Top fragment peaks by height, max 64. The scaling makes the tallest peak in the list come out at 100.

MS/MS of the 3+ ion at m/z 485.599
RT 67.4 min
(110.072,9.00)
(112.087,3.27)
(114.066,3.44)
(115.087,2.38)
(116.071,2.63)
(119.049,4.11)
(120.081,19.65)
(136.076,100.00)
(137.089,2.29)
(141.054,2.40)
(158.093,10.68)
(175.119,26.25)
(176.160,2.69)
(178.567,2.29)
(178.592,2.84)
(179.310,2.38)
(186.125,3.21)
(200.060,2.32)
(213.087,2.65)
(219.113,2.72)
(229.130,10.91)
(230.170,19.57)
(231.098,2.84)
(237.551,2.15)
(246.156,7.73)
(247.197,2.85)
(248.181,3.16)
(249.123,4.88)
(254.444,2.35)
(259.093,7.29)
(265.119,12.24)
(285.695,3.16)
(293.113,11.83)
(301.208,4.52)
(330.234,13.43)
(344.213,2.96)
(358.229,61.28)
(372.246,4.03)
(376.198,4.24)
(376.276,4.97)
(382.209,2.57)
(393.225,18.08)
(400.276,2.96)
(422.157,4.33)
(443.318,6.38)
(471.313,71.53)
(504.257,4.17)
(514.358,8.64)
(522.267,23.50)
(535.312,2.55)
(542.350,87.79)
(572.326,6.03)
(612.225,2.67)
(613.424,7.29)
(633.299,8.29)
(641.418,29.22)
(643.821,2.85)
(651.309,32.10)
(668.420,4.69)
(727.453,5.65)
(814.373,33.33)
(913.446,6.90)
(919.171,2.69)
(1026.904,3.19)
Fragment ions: 136.076 -> immonium Y, 542.350 -> b3, 471.313 -> b2, 358.229 -> b1, 814.373 -> y6, 651.309 -> y5, 641.418 -> b4, 175.119 -> y1, 522.267 -> y4, 120.081 -> immonium F, 230.170 -> intact tag, 393.225 -> y3, 330.234 -> a1, 265.119 -> int. YE-CO, 293.113 -> int. YE, 229.130 -> y2-NH3, 158.093 -> y1-NH3, 514.358 -> a3, 633.299 -> y5-H2O, 246.156 -> y2, 613.424 -> a4, 259.093 -> int. EE, 913.446 -> y7, 443.318 -> a2, 422.157 -> int. YEE, 376.198 -> y3-NH3, 504.257 -> y4-H2O, 112.087 -> immonium R-NH3, 231.098 -> int. EE-CO, 219.113 -> int. FA
Proposed peptide: [TMT6plex]-QLAVYEEFAR, firm
Modified residues: a TMT 6/10/11-plex tag on the N-terminus; Chemical formula: C64[13C]4H104N15[15N]O19; Calculated monoisotopic mass: 1453.7768 Da; Explained intensity: 85%; Backbone bonds with an ion: 9 of 9; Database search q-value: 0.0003; Species: Homo sapiens; Residues the ladder does not order: none

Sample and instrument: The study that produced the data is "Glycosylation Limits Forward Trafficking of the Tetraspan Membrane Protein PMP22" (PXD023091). The sample derives from Homo sapiens. The protein sample was treated with trypsin for digestion. Fragmentation technique: HCD.